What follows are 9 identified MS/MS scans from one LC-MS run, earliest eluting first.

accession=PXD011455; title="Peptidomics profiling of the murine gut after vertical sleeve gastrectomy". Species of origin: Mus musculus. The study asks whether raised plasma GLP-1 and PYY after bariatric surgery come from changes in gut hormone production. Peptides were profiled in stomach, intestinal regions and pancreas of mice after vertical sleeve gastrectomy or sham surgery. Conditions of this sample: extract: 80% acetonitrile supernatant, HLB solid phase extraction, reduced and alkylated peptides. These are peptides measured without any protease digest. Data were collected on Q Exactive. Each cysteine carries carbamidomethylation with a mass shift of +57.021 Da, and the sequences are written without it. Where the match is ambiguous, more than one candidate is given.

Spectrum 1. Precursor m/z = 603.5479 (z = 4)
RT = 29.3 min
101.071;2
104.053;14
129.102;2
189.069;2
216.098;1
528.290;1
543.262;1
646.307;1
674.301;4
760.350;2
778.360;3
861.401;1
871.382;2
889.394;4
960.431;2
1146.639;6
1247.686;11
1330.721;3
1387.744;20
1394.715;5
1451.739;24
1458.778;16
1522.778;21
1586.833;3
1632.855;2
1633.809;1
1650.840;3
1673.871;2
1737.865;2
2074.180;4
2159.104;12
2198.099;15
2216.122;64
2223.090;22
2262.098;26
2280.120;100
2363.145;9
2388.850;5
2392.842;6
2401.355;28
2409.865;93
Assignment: MGSNRGASQAGM[Oxidation]TGYGRPRQIIS (probable, 90%)
Interpreted peaks:
101.071;2 Q immonium
104.053;14 M immonium
129.102;2 ?
189.069;2 b2
216.098;1 SQ internal
528.290;1 ?
543.262;1 ?
646.307;1 a7
674.301;4 b7
760.350;2 ?
778.360;3 ?
861.401;1 a9
871.382;2 b9-H2O
889.394;4 b9
960.431;2 b10
1146.639;6 y10
1247.686;11 y11
1330.721;3 y12-CH4SO
1387.744;20 y13-CH4SO
1394.715;5 y12
1451.739;24 y13
1458.778;16 y14-CH4SO
1522.778;21 y14
1586.833;3 y15-CH4SO
1632.855;2 ?
1633.809;1 y15-NH3
1650.840;3 y15
1673.871;2 y16-CH4SO
1737.865;2 y16
2074.180;4 ?
2159.104;12 y21-CH4SO
2198.099;15 ?
2216.122;64 y22-CH4SO
2223.090;22 y21
2262.098;26 y22-H2O
2280.120;100 y22
2363.145;9 ?
2388.850;5 ?
2392.842;6 ?
2401.355;28 ?
2409.865;93 ?

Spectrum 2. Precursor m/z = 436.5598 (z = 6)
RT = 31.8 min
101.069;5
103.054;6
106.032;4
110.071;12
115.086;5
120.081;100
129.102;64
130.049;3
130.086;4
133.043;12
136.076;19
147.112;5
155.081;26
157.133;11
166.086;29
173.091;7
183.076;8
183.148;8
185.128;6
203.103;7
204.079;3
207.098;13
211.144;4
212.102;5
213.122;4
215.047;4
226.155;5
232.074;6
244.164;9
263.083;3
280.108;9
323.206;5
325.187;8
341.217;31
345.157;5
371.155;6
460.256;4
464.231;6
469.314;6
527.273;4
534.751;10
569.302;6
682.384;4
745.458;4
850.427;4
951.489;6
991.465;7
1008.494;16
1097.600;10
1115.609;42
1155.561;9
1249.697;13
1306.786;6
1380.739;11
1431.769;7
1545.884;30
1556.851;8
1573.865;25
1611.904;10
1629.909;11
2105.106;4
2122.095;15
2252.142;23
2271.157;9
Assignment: LACFGTQREGNHKPGTDYLKPPK (probable, 90%)
Interpreted peaks:
101.069;5 Q immonium
103.054;6 ?
106.032;4 ?
110.071;12 H immonium
115.086;5 ?
120.081;100 F immonium
129.102;64 y1-H2O
130.049;3 ?
130.086;4 y1-NH3
133.043;12 C(cam) immonium
136.076;19 Y immonium
147.112;5 y1
155.081;26 ?
157.133;11 a2
166.086;29 ?
173.091;7 ?
183.076;8 ?
183.148;8 ?
185.128;6 b2
203.103;7 ?
204.079;3 ?
207.098;13 ?
211.144;4 ?
212.102;5 ?
213.122;4 ?
215.047;4 ?
226.155;5 y2-H2O
232.074;6 ?
244.164;9 y2
263.083;3 ?
280.108;9 ?
323.206;5 y3-H2O
325.187;8 ?
341.217;31 y3
345.157;5 b3
371.155;6 PGTD internal
460.256;4 ?
464.231;6 ?
469.314;6 y4
527.273;4 ?
534.751;10 ?
569.302;6 ?
682.384;4 ?
745.458;4 y6
850.427;4 ?
951.489;6 ?
991.465;7 ?
1008.494;16 ?
1097.600;10 y10-H2O
1115.609;42 y10
1155.561;9 ?
1249.697;13 ?
1306.786;6 ?
1380.739;11 ?
1431.769;7 ?
1545.884;30 ?
1556.851;8 ?
1573.865;25 ?
1611.904;10 ?
1629.909;11 ?
2105.106;4 ?
2122.095;15 ?
2252.142;23 y20-H2O
2271.157;9 ?

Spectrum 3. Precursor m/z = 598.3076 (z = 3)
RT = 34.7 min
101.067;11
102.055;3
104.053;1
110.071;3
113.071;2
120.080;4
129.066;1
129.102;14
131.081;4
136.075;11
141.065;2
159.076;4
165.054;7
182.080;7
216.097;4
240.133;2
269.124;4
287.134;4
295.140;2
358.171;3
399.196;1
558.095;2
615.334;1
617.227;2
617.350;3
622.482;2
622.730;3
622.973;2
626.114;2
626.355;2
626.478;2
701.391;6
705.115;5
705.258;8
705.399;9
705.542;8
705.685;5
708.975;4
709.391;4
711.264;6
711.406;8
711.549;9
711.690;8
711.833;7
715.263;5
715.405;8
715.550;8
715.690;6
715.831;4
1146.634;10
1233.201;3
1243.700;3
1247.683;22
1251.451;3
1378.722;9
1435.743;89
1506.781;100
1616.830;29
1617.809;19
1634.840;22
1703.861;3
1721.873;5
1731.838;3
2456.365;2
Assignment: ASQAGMTGYGRPRQIIS (probable, 90%)
Interpreted peaks:
101.067;11 ?
102.055;3 ?
104.053;1 M immonium
110.071;3 ?
113.071;2 ?
120.080;4 ?
129.066;1 AG internal
129.102;14 ?
131.081;4 a2
136.075;11 Y immonium
141.065;2 b2-H2O
159.076;4 b2
165.054;7 ?
182.080;7 ?
216.097;4 SQ internal
240.133;2 ?
269.124;4 b3-H2O
287.134;4 b3
295.140;2 ?
358.171;3 b4
399.196;1 ?
558.095;2 ?
615.334;1 y11-H2O^2+
617.227;2 ?
617.350;3 ?
622.482;2 ?
622.730;3 ?
622.973;2 ?
626.114;2 ?
626.355;2 ?
626.478;2 ?
701.391;6 ?
705.115;5 ?
705.258;8 ?
705.399;9 ?
705.542;8 ?
705.685;5 ?
708.975;4 ?
709.391;4 ?
711.264;6 ?
711.406;8 ?
711.549;9 ?
711.690;8 ?
711.833;7 ?
715.263;5 ?
715.405;8 ?
715.550;8 ?
715.690;6 ?
715.831;4 ?
1146.634;10 y10
1233.201;3 ?
1243.700;3 ?
1247.683;22 y11
1251.451;3 ?
1378.722;9 y12
1435.743;89 y13
1506.781;100 y14
1616.830;29 y15-H2O
1617.809;19 y15-NH3
1634.840;22 y15
1703.861;3 y16-H2O
1721.873;5 y16
1731.838;3 ?
2456.365;2 ?

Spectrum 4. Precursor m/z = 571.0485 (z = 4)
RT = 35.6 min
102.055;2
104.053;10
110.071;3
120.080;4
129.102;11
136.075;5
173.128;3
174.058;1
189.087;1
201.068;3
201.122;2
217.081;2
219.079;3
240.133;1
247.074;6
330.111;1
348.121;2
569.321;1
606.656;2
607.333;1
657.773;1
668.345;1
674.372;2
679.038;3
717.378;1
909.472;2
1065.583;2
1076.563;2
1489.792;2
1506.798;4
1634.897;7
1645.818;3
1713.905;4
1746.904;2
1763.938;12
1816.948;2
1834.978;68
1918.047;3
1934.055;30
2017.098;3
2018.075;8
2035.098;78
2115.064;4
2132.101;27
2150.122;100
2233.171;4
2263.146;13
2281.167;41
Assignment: MDTVAEKALQEYRRKSRAE (probable, 90%)
Interpreted peaks:
102.055;2 E immonium
104.053;10 M immonium
110.071;3 ?
120.080;4 ?
129.102;11 ?
136.075;5 Y immonium
173.128;3 TV-CO internal
174.058;1 ?
189.087;1 DT-CO internal
201.068;3 ?
201.122;2 TV internal
217.081;2 DT internal
219.079;3 a2
240.133;1 ?
247.074;6 b2
330.111;1 b3-H2O
348.121;2 b3
569.321;1 ?
606.656;2 ?
607.333;1 ?
657.773;1 ?
668.345;1 ?
674.372;2 ?
679.038;3 y17^3+
717.378;1 y18^3+
909.472;2 y15-NH3^2+
1065.583;2 y8
1076.563;2 ?
1489.792;2 y12-NH3
1506.798;4 y12
1634.897;7 y13
1645.818;3 ?
1713.905;4 ?
1746.904;2 y14-NH3
1763.938;12 y14
1816.948;2 ?
1834.978;68 y15
1918.047;3 ?
1934.055;30 y16
2017.098;3 y17-H2O
2018.075;8 y17-NH3
2035.098;78 y17
2115.064;4 ?
2132.101;27 y18-H2O
2150.122;100 y18
2233.171;4 ?
2263.146;13 ?
2281.167;41 parent

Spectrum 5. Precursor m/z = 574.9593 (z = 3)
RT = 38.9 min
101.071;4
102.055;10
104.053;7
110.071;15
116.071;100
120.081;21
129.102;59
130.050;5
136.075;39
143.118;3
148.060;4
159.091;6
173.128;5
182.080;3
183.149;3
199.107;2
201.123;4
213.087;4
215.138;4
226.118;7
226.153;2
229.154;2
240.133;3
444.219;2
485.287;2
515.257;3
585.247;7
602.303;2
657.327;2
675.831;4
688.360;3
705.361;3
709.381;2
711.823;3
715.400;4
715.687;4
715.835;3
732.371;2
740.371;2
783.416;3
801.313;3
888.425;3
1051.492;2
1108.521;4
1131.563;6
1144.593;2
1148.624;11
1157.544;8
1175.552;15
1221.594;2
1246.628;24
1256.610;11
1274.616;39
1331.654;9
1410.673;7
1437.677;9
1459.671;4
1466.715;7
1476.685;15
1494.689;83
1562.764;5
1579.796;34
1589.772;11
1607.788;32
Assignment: GSNKGASQRGMTVYGLP (probable, 90%)
Interpreted peaks:
101.071;4 Q immonium
102.055;10 ?
104.053;7 M immonium
110.071;15 ?
116.071;100 y1
120.081;21 ?
129.102;59 ?
130.050;5 ?
136.075;39 Y immonium
143.118;3 ?
148.060;4 ?
159.091;6 ?
173.128;5 TV-CO internal
182.080;3 ?
183.149;3 ?
199.107;2 ?
201.123;4 TV internal
213.087;4 ?
215.138;4 ?
226.118;7 ?
226.153;2 ?
229.154;2 y2
240.133;3 ?
444.219;2 b5
485.287;2 ?
515.257;3 b6
585.247;7 ?
602.303;2 ?
657.327;2 ?
675.831;4 ?
688.360;3 ?
705.361;3 ?
709.381;2 ?
711.823;3 ?
715.400;4 ?
715.687;4 ?
715.835;3 ?
732.371;2 ?
740.371;2 ?
783.416;3 ?
801.313;3 ?
888.425;3 ?
1051.492;2 ?
1108.521;4 ?
1131.563;6 ?
1144.593;2 ?
1148.624;11 ?
1157.544;8 b12-H2O
1175.552;15 b12
1221.594;2 ?
1246.628;24 a13
1256.610;11 b13-H2O
1274.616;39 b13
1331.654;9 ?
1410.673;7 ?
1437.677;9 b14
1459.671;4 ?
1466.715;7 a15
1476.685;15 b15-H2O
1494.689;83 b15
1562.764;5 ?
1579.796;34 a16
1589.772;11 b16-H2O
1607.788;32 b16

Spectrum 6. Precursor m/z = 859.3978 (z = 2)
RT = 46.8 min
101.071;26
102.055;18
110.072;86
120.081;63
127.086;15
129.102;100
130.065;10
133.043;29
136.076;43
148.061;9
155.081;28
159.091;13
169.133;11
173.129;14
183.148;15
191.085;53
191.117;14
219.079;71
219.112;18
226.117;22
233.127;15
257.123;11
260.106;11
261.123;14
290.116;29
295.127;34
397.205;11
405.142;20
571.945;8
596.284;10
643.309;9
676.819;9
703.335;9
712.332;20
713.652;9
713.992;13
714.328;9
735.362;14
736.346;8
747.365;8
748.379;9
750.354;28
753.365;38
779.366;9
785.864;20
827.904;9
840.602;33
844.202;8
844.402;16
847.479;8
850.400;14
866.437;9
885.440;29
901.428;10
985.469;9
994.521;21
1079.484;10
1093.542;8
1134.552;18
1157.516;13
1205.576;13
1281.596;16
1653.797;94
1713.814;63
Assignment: M[Oxidation]AADGDFKIKCVAFE (secure, 99%)
Interpreted peaks:
101.071;26 ?
102.055;18 E immonium
110.072;86 ?
120.081;63 F immonium
127.086;15 ?
129.102;100 ?
130.065;10 ?
133.043;29 C(cam) immonium
136.076;43 ?
148.061;9 y1
155.081;28 b2-CH4SO
159.091;13 ?
169.133;11 ?
173.129;14 ?
183.148;15 ?
191.085;53 a2
191.117;14 ?
219.079;71 b2
219.112;18 ?
226.117;22 b3-CH4SO
233.127;15 ?
257.123;11 ?
260.106;11 ?
261.123;14 ?
290.116;29 b3
295.127;34 y2
397.205;11 ?
405.142;20 b4
571.945;8 ?
596.284;10 ?
643.309;9 ?
676.819;9 b12^2+
703.335;9 b13-H2O^2+
712.332;20 b13^2+
713.652;9 ?
713.992;13 ?
714.328;9 ?
735.362;14 y6-H2O
736.346;8 y6-NH3
747.365;8 ?
748.379;9 ?
750.354;28 y13^2+
753.365;38 y6
779.366;9 ?
785.864;20 b14^2+
827.904;9 ?
840.602;33 ?
844.202;8 ?
844.402;16 ?
847.479;8 ?
850.400;14 parent-H2O^2+
866.437;9 y7
885.440;29 ?
901.428;10 ?
985.469;9 ?
994.521;21 y8
1079.484;10 ?
1093.542;8 b10
1134.552;18 ?
1157.516;13 ?
1205.576;13 ?
1281.596;16 ?
1653.797;94 ?
1713.814;63 ?

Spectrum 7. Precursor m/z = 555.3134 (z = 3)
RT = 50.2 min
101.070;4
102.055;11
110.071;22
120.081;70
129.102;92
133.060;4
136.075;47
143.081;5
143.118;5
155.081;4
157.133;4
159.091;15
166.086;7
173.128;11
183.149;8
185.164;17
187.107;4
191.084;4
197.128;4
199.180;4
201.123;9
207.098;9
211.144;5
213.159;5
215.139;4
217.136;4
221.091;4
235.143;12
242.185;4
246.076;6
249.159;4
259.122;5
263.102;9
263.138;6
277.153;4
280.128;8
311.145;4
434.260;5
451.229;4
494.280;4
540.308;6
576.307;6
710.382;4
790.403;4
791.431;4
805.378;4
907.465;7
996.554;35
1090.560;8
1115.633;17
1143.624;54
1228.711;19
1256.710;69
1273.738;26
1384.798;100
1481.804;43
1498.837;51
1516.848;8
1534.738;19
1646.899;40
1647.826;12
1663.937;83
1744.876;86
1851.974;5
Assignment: ARARIVAEEFLKNF (probable, 90%)
Interpreted peaks:
101.070;4 ?
102.055;11 E immonium
110.071;22 ?
120.081;70 F immonium
129.102;92 ?
133.060;4 ?
136.075;47 ?
143.081;5 ?
143.118;5 ?
155.081;4 ?
157.133;4 ?
159.091;15 ?
166.086;7 y1
173.128;11 ?
183.149;8 ?
185.164;17 ?
187.107;4 ?
191.084;4 ?
197.128;4 ?
199.180;4 ?
201.123;9 ?
207.098;9 ?
211.144;5 ?
213.159;5 ?
215.139;4 ?
217.136;4 ?
221.091;4 ?
235.143;12 ?
242.185;4 ?
246.076;6 ?
249.159;4 ?
259.122;5 ?
263.102;9 y2-NH3
263.138;6 ?
277.153;4 ?
280.128;8 y2
311.145;4 ?
434.260;5 b8^2+
451.229;4 ?
494.280;4 ?
540.308;6 ?
576.307;6 ?
710.382;4 y12-NH3^2+
790.403;4 ?
791.431;4 ?
805.378;4 ?
907.465;7 ?
996.554;35 b9
1090.560;8 ?
1115.633;17 a10
1143.624;54 b10
1228.711;19 a11
1256.710;69 b11
1273.738;26 ?
1384.798;100 b12
1481.804;43 b13-NH3
1498.837;51 b13
1516.848;8 ?
1534.738;19 ?
1646.899;40 ?
1647.826;12 ?
1663.937;83 ?
1744.876;86 ?
1851.974;5 ?

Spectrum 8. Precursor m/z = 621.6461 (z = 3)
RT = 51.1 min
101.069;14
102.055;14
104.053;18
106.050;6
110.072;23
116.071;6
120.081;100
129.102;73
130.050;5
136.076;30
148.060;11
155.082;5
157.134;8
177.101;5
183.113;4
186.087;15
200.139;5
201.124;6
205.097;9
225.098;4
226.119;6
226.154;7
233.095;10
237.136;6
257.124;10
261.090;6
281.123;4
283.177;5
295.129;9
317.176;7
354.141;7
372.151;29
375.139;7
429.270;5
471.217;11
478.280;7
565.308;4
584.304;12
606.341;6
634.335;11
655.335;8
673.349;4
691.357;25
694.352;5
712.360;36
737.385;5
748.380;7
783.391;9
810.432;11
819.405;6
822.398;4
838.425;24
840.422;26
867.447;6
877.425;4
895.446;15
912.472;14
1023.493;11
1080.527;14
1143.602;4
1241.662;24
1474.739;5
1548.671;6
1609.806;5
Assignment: FGPKGFGFGQGAGALVHSE (secure, 99%)
Interpreted peaks:
101.069;14 Q immonium
102.055;14 E immonium
104.053;18 ?
106.050;6 ?
110.072;23 H immonium
116.071;6 ?
120.081;100 F immonium
129.102;73 ?
130.050;5 y1-H2O
136.076;30 ?
148.060;11 y1
155.082;5 GP internal
157.134;8 ?
177.101;5 a2
183.113;4 ?
186.087;15 GQ internal
200.139;5 ?
201.124;6 ?
205.097;9 b2
225.098;4 HS internal
226.119;6 ?
226.154;7 PK internal
233.095;10 ?
237.136;6 VH internal
257.124;10 QGA internal
261.090;6 ?
281.123;4 ?
283.177;5 GPK internal
295.129;9 ?
317.176;7 ?
354.141;7 y3-H2O
372.151;29 y3
375.139;7 ?
429.270;5 ?
471.217;11 y4
478.280;7 ?
565.308;4 ?
584.304;12 y5
606.341;6 a6
634.335;11 b6
655.335;8 y6
673.349;4 b7-H2O
691.357;25 b7
694.352;5 y7-H2O
712.360;36 y7
737.385;5 b16-H2O^2+
748.380;7 ?
783.391;9 y8
810.432;11 a8
819.405;6 ?
822.398;4 ?
838.425;24 b8
840.422;26 y9
867.447;6 a9
877.425;4 ?
895.446;15 b9
912.472;14 ?
1023.493;11 b10
1080.527;14 b11
1143.602;4 ?
1241.662;24 ?
1474.739;5 b16-NH3
1548.671;6 ?
1609.806;5 ?

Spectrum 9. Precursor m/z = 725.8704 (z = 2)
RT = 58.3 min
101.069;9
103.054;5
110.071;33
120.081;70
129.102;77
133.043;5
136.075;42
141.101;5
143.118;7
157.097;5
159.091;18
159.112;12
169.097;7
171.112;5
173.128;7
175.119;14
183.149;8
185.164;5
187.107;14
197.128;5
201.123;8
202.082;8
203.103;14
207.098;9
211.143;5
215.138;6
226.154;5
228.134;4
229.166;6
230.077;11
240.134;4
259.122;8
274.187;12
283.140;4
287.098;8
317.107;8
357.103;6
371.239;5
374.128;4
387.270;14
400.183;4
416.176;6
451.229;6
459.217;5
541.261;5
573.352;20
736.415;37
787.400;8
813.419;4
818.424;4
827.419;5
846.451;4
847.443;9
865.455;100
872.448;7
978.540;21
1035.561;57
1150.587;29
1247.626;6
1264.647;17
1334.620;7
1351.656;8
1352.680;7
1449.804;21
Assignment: VSNDGIEYWIVR (secure, 99%)
Interpreted peaks:
101.069;9 ?
103.054;5 ?
110.071;33 ?
120.081;70 ?
129.102;77 ?
133.043;5 ?
136.075;42 Y immonium
141.101;5 ?
143.118;7 GI-CO internal
157.097;5 ?
159.091;18 W immonium
159.112;12 a2
169.097;7 b2-H2O
171.112;5 GI internal
173.128;7 ?
175.119;14 y1
183.149;8 ?
185.164;5 ?
187.107;14 b2
197.128;5 ?
201.123;8 ?
202.082;8 SN internal
203.103;14 ?
207.098;9 ?
211.143;5 ?
215.138;6 ?
226.154;5 ?
228.134;4 ?
229.166;6 ?
230.077;11 ND internal
240.134;4 ?
259.122;8 ?
274.187;12 y2
283.140;4 b3-H2O
287.098;8 NDG internal
317.107;8 SND internal
357.103;6 ?
371.239;5 ?
374.128;4 SNDG internal
387.270;14 y3
400.183;4 NDGI internal
416.176;6 b4
451.229;6 ?
459.217;5 ?
541.261;5 ?
573.352;20 y4
736.415;37 y5
787.400;8 ?
813.419;4 ?
818.424;4 ?
827.419;5 ?
846.451;4 ?
847.443;9 y6-H2O
865.455;100 y6
872.448;7 ?
978.540;21 y7
1035.561;57 y8
1150.587;29 y9
1247.626;6 ?
1264.647;17 ?
1334.620;7 ?
1351.656;8 y11
1352.680;7 ?
1449.804;21 ?